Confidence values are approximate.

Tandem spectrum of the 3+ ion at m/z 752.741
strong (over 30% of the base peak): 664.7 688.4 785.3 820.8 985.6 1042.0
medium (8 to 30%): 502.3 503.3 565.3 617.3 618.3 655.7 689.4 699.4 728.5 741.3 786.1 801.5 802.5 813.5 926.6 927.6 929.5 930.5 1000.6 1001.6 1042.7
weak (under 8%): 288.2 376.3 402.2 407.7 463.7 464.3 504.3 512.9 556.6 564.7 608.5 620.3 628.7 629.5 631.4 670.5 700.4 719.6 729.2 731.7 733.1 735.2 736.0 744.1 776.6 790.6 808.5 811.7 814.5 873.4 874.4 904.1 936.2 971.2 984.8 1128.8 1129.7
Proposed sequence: (+229.16)-ATTPVNIDSQAQLADDVLR
Reliability: 0.99
Modifications: a TMT 6/10/11-plex tag on the N-terminus | Chemical formula: C93[13C]4H163N26[15N]O34 | Calculated monoisotopic mass: 2255.1960 Da | Cleavages seen: 13 of 18 | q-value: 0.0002 | Protein: Regulator of G-protein signaling 12 (RGS12, O14924) | Location: 778-796 | Organism: Homo sapiens | Observed mass: 2255.201 Da
Fragment ions:
288.2: y2
502.3: y4
503.3: b3
504.3: b3 isotope
608.5: y11++
617.3: y5
618.3: y5 isotope
664.7: b11++
688.4: y6
689.4: y6 isotope
699.4: b5
700.4: b5 isotope
728.5: b12++
785.3: b13++
801.5: y7
813.5: b6
820.8: b14++
926.6: b7
927.6: b7 isotope
929.5: y8
1000.6: y9
1042.0: b18++

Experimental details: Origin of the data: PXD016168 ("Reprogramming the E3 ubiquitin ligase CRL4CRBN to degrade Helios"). Species: Homo sapiens. Experimental condition: run type: fraction series; strain: Jurkat; material: cells; health: T-cell acute lymphoblastic leukemia cell line; time: 4 hours; tmt channels: vehicle (DMSO) x3, ALV1 1 µM, ALV2 1 µM; fraction: 7. Digestion protease: trypsin. The instrument was Orbitrap Fusion Lumos, and the fragmentation method was CID. MS2 resolution: low (0.5 m/z tolerance).